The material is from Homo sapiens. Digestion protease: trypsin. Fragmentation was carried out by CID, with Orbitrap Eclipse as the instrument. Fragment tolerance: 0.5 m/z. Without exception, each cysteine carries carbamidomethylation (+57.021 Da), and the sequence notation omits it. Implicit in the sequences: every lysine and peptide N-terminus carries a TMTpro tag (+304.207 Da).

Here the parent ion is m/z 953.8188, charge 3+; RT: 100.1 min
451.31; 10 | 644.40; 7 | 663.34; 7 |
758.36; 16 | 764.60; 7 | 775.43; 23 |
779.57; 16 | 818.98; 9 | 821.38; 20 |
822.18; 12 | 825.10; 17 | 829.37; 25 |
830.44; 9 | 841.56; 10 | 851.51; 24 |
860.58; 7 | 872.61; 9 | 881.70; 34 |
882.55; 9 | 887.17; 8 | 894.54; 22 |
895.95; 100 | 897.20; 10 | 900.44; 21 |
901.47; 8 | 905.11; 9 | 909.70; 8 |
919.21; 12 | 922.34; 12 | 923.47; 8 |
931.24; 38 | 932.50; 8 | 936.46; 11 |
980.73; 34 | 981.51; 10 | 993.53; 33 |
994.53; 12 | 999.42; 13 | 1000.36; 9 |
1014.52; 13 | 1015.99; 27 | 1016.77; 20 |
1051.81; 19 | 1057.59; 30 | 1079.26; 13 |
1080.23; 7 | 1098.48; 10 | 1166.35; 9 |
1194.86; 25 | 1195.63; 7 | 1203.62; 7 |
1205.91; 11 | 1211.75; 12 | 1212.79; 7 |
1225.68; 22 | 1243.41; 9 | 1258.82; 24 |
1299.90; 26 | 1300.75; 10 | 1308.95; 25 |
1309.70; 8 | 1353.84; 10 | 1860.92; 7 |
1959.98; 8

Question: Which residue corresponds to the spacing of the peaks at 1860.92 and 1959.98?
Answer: Spacing 99.06 -> valine (V), residue mass 99.07.

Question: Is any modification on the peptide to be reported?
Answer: Negative.

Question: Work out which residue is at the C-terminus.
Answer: Glutamine (Q)

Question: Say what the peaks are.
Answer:
- 644.40: y6
- 758.36: y7
- 829.37: y8
- 900.44: y9
- 999.42: y10
- 1098.48: y11
- 1211.75: y12
- 663.34: b3
- 764.60: b4
- 821.38: b5
- 993.53: b7
- 1203.62: b9
- 825.10: b13^2+
- 881.70: b14^2+
- 1860.92: b15
- 931.24: b15^2+
- 1959.98: b16
- 980.73: b16^2+
- 1015.99: b17^2+
- 1051.81: b18^2+
- 1166.35: b20^2+
- 1194.86: b21^2+
- 1243.41: b22^2+
- 1308.95: b23^2+
- 872.61: b14-H2O^2+
- 1299.90: b23-H2O^2+
- 894.54: a6
- 822.18: b5 isotope
- 830.44: y8 isotope
- 901.47: y9 isotope
- 994.53: b7 isotope
- 1000.36: y10 isotope
- 1212.79: y12 isotope

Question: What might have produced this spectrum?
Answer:
- NMITGTAPLDGCILVVAANDGPMPQ [0.99]